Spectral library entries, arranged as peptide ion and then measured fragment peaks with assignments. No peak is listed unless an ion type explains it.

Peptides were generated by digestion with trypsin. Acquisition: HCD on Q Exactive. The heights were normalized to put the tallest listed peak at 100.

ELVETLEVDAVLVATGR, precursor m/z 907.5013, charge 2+
175.12/21 = y1
201.12/6 = int VE-CO
213.09/6 = int ET-H2O
213.16/4 = int LV
215.14/39 = a2
225.12/9 = b2-H2O
229.12/18 = int VE
231.10/5 = int ET
232.14/11 = y2
243.13/68 = b2
312.15/11 = int VET-H2O
324.19/18 = b3-H2O
326.17/10 = int ETL-H2O
330.16/14 = int VET
333.19/15 = y3
342.20/23 = b3
344.18/9 = int ETL
385.21/12 = int VDAV
404.22/51 = y4
443.25/9 = a4
453.23/7 = b4-H2O
471.24/16 = b4
473.22/10 = int ETLE
503.29/29 = y5
544.30/5 = a5
554.28/27 = b5-H2O
572.29/20 = b5
616.38/38 = y6
667.36/19 = b6-H2O
685.37/14 = b6
715.45/17 = y7
786.48/31 = y8
796.41/10 = b7-H2O
814.41/12 = b7
895.47/5 = b8-H2O
901.51/84 = y9
913.49/6 = b8
1000.57/72 = y10
1028.50/4 = b9
1099.54/6 = b10
1111.61/5 = y11-H2O
1129.62/100 = y11
1242.70/50 = y12
1343.75/45 = y13
1454.78/6 = y14-H2O
1472.79/35 = y14
1571.86/7 = y15
Assignment confidence: confident

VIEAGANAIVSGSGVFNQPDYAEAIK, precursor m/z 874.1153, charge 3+
185.16/24 = a2
213.16/19 = b2
243.11/8 = int GAN
331.23/9 = y3
453.73/8 = y8++
531.31/9 = y5
655.34/6 = b7
694.38/8 = y6
709.35/12 = b8-NH3
726.38/23 = b8
809.40/9 = y7
839.46/16 = b9
888.43/6 = y8-H2O
906.45/100 = y8
938.53/10 = b10
1016.50/7 = y9-H2O
1017.49/14 = y9-NH3
1034.51/12 = y9
1131.54/9 = y10-NH3
1148.55/27 = y10
1208.61/6 = b14-H2O
1226.62/6 = b14
1278.60/8 = y11-NH3
1295.62/31 = y11
1451.70/6 = y13
1682.79/7 = y16
Assignment confidence: confident

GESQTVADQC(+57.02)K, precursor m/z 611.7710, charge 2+
101.07/21 = Q immonium
102.06/15 = E immonium
129.10/40 = y1-H2O
130.09/10 = y1-NH3
133.04/28 = C(cam) immonium
147.11/27 = y1
159.08/47 = a2
187.07/67 = b2
256.09/6 = b3-H2O
274.10/14 = b3
307.14/21 = y2
384.15/14 = b4-H2O
417.19/15 = y3-H2O
418.18/6 = y3-NH3
435.20/17 = y3
485.20/6 = b5-H2O
503.21/27 = b5
509.73/23 = y9-H2O++
550.23/36 = y4
584.27/12 = b6-H2O
585.25/6 = b6-NH3
602.28/14 = b6
602.77/13 = prec-H2O++
621.26/100 = y5
720.32/51 = y6
821.38/86 = y7
932.41/6 = y8-NH3
949.44/6 = y8
1036.46/15 = y9
Assignment confidence: confident

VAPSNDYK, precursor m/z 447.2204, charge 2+
70.07/49 = P immonium
72.08/71 = V immonium
84.08/9 = K-NH3 immonium
87.06/2 = N immonium
88.04/10 = D immonium
101.11/1 = K immonium
129.10/15 = y1-H2O
130.09/3 = y1-NH3
136.07/16 = Y immonium
141.10/2 = int AP-CO
143.12/64 = a2
147.11/17 = y1
157.10/3 = int PS-CO
169.10/3 = int AP
171.11/37 = b2
185.09/9 = int PS
230.08/2 = int ND
292.16/2 = y2-H2O
299.13/2 = int PSN
310.17/45 = y2
317.11/3 = int SND
362.17/100 = y6++
397.68/3 = y7++
414.16/47 = int PSND
425.20/2 = y3
539.24/7 = y4
577.22/7 = int PSNDY
608.27/2 = y5-H2O
626.27/23 = y5
705.32/2 = y6-H2O
723.33/59 = y6
794.36/3 = y7
Assignment confidence: confident